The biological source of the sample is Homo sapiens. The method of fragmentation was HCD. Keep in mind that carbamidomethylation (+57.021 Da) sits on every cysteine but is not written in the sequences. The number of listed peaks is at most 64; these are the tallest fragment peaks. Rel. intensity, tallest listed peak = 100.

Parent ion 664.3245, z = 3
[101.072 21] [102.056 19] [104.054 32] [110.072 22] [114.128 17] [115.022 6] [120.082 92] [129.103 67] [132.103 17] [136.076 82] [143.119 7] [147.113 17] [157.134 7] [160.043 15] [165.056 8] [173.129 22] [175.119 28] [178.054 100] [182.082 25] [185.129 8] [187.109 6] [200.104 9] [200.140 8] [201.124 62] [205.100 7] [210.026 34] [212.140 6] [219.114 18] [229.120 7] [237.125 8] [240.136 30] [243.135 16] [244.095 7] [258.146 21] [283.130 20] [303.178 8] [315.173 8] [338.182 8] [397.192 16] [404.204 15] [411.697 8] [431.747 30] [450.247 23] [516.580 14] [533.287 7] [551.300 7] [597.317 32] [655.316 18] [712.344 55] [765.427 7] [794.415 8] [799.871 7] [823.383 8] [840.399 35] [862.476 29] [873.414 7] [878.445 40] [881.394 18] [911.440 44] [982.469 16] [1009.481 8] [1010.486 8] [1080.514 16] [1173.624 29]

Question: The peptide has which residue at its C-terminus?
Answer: R, that is, arginine.

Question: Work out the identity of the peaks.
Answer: imm(Q) at 101.072, imm(E) at 102.056, imm(M) at 104.054, imm(F) at 120.082, y1 at 175.119, y2 at 303.178, y6-H2O(2+) at 411.697, y3 at 450.247, b4-H2O at 533.287, b4 at 551.300, y4 at 597.317, y5 at 712.344, y6-NH3 at 823.383, y6 at 840.399, b7 at 878.445, y7 at 911.440, y8 at 982.469, b8 at 1009.481, b8 iso1 at 1010.486, b9 at 1080.514

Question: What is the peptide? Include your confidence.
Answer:
1) KFFQPTEMAAQDFFQR [high]

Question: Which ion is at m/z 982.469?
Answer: The peak at m/z 982.469 is assigned to y8, which represents the last 8 residues (AAQDFFQR), charge 1+.

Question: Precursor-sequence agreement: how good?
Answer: Theoretical m/z 664.3208; mass error +5.5 ppm.

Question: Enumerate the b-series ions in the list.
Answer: b4, b7, b8 and b9.